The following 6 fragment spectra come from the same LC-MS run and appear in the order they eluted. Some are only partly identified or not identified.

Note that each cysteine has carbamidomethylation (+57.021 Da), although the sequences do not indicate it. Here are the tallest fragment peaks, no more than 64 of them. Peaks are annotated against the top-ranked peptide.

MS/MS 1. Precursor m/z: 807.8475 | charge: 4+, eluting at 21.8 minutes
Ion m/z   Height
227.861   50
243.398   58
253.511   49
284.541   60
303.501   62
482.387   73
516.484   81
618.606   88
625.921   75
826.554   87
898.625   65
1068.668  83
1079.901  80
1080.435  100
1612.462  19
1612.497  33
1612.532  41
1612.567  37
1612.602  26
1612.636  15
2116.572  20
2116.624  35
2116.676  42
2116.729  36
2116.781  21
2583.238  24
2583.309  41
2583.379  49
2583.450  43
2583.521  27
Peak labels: -
ID: unknown

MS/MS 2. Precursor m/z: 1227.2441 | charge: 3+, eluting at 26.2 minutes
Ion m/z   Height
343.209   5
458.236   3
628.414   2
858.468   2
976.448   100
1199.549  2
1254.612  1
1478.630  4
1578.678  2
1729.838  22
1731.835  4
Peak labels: -
ID: unassigned

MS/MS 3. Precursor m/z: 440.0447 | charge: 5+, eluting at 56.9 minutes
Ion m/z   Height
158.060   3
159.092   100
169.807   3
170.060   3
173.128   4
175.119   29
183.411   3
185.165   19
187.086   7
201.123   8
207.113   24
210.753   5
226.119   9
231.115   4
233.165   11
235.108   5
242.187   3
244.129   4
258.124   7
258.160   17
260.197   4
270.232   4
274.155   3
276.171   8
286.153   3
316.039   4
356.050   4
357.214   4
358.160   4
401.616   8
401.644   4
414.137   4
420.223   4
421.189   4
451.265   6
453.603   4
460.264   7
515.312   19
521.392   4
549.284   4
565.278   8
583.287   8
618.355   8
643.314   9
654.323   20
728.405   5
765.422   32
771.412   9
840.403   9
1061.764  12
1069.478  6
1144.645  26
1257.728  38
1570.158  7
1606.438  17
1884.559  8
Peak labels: -
ID: no peptide assigned

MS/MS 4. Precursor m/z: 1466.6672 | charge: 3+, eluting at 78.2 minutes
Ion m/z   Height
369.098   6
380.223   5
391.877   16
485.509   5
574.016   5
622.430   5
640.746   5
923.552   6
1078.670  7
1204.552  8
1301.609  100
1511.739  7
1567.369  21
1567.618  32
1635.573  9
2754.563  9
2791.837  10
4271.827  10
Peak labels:
y10 1204.552
y11 1301.609
y13 1511.739
ID: FTQNSSVENATNWLMEHLDDPDLNDPLPPPSDYQQQNK
Est. probability: 60%
Other contenders: nothing close

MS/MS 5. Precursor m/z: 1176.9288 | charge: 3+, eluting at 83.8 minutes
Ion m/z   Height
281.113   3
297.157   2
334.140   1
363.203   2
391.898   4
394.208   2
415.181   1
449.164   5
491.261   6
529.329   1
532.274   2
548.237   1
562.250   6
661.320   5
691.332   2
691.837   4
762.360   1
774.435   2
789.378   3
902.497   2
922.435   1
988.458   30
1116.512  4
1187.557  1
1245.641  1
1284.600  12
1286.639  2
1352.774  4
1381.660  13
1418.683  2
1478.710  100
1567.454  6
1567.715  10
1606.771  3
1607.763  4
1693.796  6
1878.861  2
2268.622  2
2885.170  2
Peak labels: -
ID: unassigned

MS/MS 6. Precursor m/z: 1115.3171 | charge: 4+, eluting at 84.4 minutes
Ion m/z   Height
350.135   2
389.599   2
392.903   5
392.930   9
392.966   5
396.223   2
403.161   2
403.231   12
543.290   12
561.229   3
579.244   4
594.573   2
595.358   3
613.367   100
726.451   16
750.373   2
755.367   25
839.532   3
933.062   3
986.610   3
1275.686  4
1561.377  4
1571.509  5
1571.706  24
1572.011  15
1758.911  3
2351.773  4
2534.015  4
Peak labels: -
ID: unknown

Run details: The sample was obtained from Schistosoma mansoni. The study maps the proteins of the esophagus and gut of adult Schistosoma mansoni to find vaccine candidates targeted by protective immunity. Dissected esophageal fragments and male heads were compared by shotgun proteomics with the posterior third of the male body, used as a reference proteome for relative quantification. Sample conditions: material: esophageal fragment; time: adult, 45 days after mouse infection. Proteins were digested with trypsin.